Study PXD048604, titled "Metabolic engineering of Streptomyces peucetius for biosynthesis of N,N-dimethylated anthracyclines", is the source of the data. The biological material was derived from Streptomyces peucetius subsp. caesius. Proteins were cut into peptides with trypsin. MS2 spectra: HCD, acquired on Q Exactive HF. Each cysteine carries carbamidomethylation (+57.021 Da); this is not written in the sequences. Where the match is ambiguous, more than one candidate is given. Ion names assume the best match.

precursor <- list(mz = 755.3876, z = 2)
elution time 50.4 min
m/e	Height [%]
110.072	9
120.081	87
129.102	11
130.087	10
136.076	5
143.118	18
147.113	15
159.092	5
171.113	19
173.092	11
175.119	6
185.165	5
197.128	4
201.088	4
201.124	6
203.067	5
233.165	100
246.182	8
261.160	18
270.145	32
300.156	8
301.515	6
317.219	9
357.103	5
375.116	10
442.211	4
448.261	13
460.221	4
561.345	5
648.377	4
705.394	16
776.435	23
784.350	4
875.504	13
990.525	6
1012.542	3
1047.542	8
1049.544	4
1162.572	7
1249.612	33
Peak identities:
ion	m/z
y1	147.113
y2	246.182
y3	317.219
y4	448.261
y5	561.345
y6	648.377
y7	705.394
y8	776.435
y9	875.504
y10	990.525
y11	1047.542
y12	1162.572
y13	1249.612
b2	261.160
y1-H2O	129.102
y1-NH3	130.087
a2	233.165
int VA-CO	143.118
int VA	171.113
int IS	201.124
int SD	203.067
int SDGD	375.116
immonium F	120.081
Rank 1: FISDGDVAGSIMAVK
Confidence in the match: 0.99
Could also be: none found
PTMs: none
Chemical formula: C66H108N16O22S
Error: +4.1 ppm
Matched intensity: 79%
Bond coverage: 13 of 14
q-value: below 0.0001
Protein: Fructose-1,6-bisphosphatase (glpX, A0ABY6IAY5)
Position in protein: 200-214
Protein's organism: Streptomyces peucetius
Order taken from the database: F1-I2